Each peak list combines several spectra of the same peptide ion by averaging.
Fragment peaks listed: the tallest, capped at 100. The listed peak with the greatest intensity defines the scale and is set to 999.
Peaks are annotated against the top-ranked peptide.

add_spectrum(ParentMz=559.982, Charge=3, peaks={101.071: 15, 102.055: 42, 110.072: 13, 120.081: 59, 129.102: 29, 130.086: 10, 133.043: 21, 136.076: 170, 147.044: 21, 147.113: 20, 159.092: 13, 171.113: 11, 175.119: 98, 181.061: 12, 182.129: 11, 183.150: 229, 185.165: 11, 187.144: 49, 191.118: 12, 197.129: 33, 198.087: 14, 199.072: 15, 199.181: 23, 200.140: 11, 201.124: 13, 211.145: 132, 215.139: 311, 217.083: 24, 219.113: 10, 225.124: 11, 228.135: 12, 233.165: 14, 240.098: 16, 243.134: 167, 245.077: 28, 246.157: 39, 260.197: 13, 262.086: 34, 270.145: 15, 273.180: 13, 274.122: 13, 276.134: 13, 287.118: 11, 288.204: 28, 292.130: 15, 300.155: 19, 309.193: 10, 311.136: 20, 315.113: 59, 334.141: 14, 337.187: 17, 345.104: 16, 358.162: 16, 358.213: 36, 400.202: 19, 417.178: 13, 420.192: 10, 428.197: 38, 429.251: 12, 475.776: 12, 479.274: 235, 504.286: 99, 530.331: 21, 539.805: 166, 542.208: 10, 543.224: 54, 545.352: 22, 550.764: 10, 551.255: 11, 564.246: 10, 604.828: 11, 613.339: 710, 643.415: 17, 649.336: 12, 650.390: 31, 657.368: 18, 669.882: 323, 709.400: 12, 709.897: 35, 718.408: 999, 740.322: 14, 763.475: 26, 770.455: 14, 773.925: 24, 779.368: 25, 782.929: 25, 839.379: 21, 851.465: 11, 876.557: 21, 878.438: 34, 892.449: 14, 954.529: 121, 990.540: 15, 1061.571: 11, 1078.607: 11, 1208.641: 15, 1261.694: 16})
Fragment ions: 175.12 is y1, 545.35 is y4, 273.18 is y4 2+, 475.78 is y7 2+, 504.29 is y8 2+, 1078.61 is y9, 539.81 is y9 2+, 613.34 is y10 2+, 669.88 is y11 2+, 718.41 is y12 2+, 479.27 is y12 3+, 782.93 is y13 2+, 243.13 is b2, 657.37 is y5-NH3, 770.46 is y6-NH3, 990.54 is y8-NH3, 1061.57 is y9-NH3, 1208.64 is y10-NH3, 604.83 is y10-NH3 2+, 709.40 is y12-H2O 2+, 709.90 is y12-NH3 2+, 773.93 is y13-H2O 2+, 225.12 is b2-H2O, 215.14 is a2, 183.15 is PL-CO internal, 191.12 is FA-CO internal, 211.15 is PL internal, 219.11 is FA internal, 276.13 is FAG internal, 292.13 is AGY internal, 358.21 is PLF internal, 429.25 is PLFA internal, 649.34 is PLFAGY internal, 102.06 is immonium E, 120.08 is immonium F, 136.08 is immonium Y
Best candidate: LEPLFAGYIETLRR
How sure: 99%
Elemental formula: C78H124N20O21
Bonds covered: 9 of 13
Protein match: Keratin, type II cuticular Hb3 (KRT83, P78385)
Residues the ladder does not order: Y8-E10, T11-R13

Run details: Sample source (organism): Homo sapiens. Acquired with HCD fragmentation.